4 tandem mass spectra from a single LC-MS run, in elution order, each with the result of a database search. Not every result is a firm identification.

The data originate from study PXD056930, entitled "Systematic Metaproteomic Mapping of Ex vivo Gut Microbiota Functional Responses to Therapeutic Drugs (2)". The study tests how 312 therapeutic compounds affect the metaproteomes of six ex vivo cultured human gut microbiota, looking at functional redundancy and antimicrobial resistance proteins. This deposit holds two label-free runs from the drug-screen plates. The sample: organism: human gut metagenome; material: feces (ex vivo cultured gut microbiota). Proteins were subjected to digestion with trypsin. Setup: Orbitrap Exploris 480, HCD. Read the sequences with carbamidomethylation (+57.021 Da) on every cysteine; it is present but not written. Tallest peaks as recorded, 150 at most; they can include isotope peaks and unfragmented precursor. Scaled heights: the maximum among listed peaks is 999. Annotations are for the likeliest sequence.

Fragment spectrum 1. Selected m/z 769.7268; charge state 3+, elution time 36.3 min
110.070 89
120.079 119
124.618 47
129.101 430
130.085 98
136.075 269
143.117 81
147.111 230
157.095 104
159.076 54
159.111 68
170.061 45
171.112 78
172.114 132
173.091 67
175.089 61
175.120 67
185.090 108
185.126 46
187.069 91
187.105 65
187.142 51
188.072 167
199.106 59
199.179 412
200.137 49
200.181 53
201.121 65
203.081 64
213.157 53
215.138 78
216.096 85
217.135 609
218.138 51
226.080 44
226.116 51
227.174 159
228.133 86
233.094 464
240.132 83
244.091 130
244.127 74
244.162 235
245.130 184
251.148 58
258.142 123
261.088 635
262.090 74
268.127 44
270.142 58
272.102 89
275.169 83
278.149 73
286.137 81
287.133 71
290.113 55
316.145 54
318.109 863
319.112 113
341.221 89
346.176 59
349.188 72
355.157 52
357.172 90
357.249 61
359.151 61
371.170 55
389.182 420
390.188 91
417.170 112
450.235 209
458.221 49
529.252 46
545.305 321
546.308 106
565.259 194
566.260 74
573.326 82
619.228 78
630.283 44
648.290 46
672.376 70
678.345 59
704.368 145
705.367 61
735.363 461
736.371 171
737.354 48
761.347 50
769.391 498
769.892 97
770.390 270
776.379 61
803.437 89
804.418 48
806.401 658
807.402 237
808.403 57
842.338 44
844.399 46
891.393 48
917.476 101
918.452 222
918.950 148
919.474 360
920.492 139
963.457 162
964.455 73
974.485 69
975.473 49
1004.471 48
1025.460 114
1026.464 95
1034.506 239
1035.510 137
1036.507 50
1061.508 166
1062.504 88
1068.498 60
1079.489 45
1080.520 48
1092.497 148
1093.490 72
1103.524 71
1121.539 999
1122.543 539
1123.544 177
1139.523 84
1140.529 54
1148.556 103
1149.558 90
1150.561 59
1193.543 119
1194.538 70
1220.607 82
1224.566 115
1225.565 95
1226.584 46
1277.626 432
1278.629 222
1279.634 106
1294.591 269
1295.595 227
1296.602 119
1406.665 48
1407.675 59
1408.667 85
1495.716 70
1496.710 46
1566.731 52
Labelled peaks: 129.101 is y1-H2O, 199.179 is a2, 136.075 is immonium Y, 147.111 is y1, 918.452 is y17^2, 1061.508 is y9, 227.174 is b2, 918.950 is y17^2 M+1, 258.142 is y2-NH3, 1224.566 is y10, 130.085 is y1-NH3, 1225.565 is y10 M+1, 341.221 is b3, 1062.504 is y9 M+1, 1408.667 is y12, 275.169 is y2, 1495.716 is y13, 776.379 is y6, 200.181 is a2 M+1, 1566.731 is y14, 891.393 is y7, 1004.471 is y8, 648.290 is y5, 1496.710 is y13 M+1
Assignment: IINEPTAASLAYGIDKEEDQK via the M+2 peak, probability 95%
Formula: C100H161N25O37; Cleavages seen: 14 of 20

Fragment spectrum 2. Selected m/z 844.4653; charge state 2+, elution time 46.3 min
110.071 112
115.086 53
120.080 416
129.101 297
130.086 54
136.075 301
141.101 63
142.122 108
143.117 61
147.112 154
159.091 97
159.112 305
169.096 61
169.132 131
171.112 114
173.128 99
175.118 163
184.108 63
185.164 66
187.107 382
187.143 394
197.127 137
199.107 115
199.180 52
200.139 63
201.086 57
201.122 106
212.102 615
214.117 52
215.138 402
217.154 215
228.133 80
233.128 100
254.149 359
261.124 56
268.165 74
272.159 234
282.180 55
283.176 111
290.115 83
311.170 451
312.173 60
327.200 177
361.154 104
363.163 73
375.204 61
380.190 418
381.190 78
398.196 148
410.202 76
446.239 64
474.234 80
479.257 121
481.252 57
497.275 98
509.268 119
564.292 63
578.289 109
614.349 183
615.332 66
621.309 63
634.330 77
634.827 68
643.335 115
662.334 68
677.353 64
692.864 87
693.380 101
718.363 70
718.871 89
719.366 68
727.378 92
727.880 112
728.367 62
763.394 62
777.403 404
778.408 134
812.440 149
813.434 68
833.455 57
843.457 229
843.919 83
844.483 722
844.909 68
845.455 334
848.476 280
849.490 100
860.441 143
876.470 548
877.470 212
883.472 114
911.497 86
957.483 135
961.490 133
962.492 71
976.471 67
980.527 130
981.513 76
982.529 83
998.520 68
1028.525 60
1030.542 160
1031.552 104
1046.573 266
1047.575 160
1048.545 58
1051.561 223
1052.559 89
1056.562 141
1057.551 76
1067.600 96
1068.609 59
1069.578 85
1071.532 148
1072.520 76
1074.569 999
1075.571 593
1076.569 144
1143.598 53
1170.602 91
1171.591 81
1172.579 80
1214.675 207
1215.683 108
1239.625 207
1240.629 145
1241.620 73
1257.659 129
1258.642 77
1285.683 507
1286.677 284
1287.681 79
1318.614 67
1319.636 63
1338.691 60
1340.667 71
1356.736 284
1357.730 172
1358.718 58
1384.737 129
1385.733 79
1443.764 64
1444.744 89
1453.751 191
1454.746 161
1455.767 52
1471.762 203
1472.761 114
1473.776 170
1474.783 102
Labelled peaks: 1074.569 is b10, 212.102 is int(PN), 1075.571 is b10 M+1, 876.470 is b8, 1285.683 is b12, 311.170 is int(PNV), 120.080 is immonium F, 777.403 is b7, 215.138 is b2, 187.143 is a2, 187.107 is int(VS), 254.149 is b3-H2O, 159.112 is int(VS-CO), 1356.736 is a13, 1286.677 is b12 M+1, 848.476 is a8, 1046.573 is a10, 272.159 is b3, 217.154 is y2, 877.470 is b8 M+1, 1214.675 is y11, 1471.762 is b14, 1453.751 is b14-H2O, 614.349 is y6, 1357.730 is a13 M+1, 1473.776 is y14, 1454.746 is b14-H2O M+1, 1047.575 is a10 M+1, 812.440 is y8, 1076.569 is b10 M+2, 1056.562 is b10-H2O, 197.127 is b2-H2O, 778.408 is b7 M+1, 1384.737 is b13, 509.268 is int(PTPNV), 199.107 is int(PT), 643.335 is b12^2, 1472.761 is b14 M+1, 171.112 is int(PT-CO), 727.880 is b14-NH3^2, 1215.683 is y11 M+1, 361.154 is int(TGMA), 1474.783 is y14 M+1, 1067.600 is y10, 727.378 is b14-H2O^2, 692.864 is b13^2, 911.497 is y9, 290.115 is int(TGM), 474.234 is b5, 1385.733 is b13 M+1, 1287.681 is b12 M+2, 634.330 is b12-H2O^2, 410.202 is int(PTPN), 1057.551 is b10-NH3, 634.827 is b12-H2O^2 M+1, 1443.764 is a14, 446.239 is a5, 621.309 is b6, 184.108 is int(PN-CO), 169.096 is int(VS-H2O), 312.173 is int(PNV) M+1, 1068.609 is y10 M+1, 214.117 is int(NV), 1455.767 is y14-H2O
Assignment: LTGMAFRVPTPNVSVV, probability 99%
Formula: C76H126N20O21S; Cleavages seen: 10 of 15; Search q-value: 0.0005; Specificity: one end was not made by the enzyme

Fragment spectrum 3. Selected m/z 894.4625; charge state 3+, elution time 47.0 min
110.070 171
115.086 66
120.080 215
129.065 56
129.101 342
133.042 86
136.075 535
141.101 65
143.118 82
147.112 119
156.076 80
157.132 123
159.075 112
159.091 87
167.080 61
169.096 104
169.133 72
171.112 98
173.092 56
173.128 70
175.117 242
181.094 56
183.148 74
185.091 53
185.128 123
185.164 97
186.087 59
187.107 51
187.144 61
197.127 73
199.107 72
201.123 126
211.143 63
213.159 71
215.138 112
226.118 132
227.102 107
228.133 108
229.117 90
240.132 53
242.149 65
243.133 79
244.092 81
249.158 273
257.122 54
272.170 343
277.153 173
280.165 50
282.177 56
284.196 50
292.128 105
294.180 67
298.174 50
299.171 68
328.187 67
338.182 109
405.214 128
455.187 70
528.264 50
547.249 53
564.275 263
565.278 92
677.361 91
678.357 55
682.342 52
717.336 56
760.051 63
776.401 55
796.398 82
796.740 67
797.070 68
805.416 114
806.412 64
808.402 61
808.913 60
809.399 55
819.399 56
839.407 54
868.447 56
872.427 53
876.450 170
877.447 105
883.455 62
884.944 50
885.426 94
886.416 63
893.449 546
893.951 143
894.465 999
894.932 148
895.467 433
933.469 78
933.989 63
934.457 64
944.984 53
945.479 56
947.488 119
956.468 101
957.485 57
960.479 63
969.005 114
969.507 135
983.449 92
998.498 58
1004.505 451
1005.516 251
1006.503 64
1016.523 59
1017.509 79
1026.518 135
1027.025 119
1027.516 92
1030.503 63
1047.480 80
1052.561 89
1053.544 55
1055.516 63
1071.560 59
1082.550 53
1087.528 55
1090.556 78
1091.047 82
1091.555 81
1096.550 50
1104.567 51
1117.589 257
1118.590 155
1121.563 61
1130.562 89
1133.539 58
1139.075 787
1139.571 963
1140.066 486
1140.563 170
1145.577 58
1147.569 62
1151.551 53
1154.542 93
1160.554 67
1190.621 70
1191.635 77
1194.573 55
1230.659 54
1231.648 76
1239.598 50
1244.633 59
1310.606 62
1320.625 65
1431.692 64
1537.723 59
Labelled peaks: 1139.571 is y21^2 M+1, 1139.075 is y21^2, 136.075 is immonium Y, 1140.066 is y21^2 M+2, 1004.505 is y9, 249.158 is a2, 564.275 is y4, 1117.589 is y10, 1005.516 is y9 M+1, 175.117 is y1, 277.153 is b2, 1140.563 is y21^2 M+3, 876.450 is y7, 1118.590 is y10 M+1, 1026.518 is y19^2, 405.214 is b3, 947.488 is y8, 1027.025 is y19^2 M+1, 805.416 is y6, 338.182 is y2, 877.447 is y7 M+1, 565.278 is y4 M+1, 677.361 is y5, 1130.562 is y21-NH3^2, 1017.509 is y19-H2O^2, 1090.556 is y20^2, 242.149 is int(LGA), 806.412 is y6 M+1, 1194.573 is y22-NH3^2, 1230.659 is y11, 547.249 is y4-NH3, 298.174 is int(PSL), 284.196 is int(ILG), 280.165 is int(PSL-H2O)
Assignment: LYQPQDATTNPSLILGAAQIPEYR with a sodium ion in place of a proton (+21.982 Da); the site is not settled, probability 90%

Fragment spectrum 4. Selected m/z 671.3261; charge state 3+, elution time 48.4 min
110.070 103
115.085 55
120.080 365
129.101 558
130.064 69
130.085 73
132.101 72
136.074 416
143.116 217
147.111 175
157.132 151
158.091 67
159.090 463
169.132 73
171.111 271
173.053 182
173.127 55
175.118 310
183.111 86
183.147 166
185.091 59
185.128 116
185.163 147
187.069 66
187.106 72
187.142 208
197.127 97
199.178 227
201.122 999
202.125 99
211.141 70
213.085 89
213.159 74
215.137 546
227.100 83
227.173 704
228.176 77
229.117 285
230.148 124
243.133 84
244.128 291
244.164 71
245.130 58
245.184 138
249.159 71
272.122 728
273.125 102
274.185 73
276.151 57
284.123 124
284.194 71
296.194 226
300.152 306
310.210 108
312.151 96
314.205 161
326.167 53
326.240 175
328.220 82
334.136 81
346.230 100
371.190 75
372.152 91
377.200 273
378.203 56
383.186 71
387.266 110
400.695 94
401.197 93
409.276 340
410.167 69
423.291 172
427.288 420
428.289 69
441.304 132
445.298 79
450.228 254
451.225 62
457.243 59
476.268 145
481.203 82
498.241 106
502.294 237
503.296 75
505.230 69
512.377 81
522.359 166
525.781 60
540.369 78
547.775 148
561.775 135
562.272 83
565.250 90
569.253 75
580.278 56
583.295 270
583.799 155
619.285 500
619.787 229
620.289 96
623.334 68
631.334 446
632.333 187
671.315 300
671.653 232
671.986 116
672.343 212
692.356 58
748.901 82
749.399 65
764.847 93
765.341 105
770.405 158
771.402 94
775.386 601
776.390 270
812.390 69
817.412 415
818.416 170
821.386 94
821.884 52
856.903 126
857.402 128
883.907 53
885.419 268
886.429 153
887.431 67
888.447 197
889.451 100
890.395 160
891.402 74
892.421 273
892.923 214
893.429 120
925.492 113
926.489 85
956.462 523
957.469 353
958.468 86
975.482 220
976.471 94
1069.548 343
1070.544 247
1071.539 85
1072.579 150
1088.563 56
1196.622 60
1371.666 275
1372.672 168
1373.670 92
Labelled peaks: 201.122 is a2, 775.386 is y7, 136.074 is immonium Y, 175.118 is y1, 300.152 is b3, 229.117 is b2, 892.421 is y17^2, 776.390 is y7 M+1, 450.228 is y4, 892.923 is y17^2 M+1, 857.402 is y16^2 M+1, 856.903 is y16^2, 893.429 is y17^2 M+2, 202.125 is a2 M+1, 821.386 is y15^2, 764.847 is y14^2, 565.250 is y5, 371.190 is b4, 284.194 is int(LGI), 812.390 is y15-H2O^2, 158.091 is y1-NH3, 883.907 is y17-NH3^2, 326.167 is int(PLD), 821.884 is y15^2 M+1
Assignment: DIAALGIYPAVDPLDSTSR plus a calcium ion in place of two protons (+37.947 Da), site not determined, probability 40%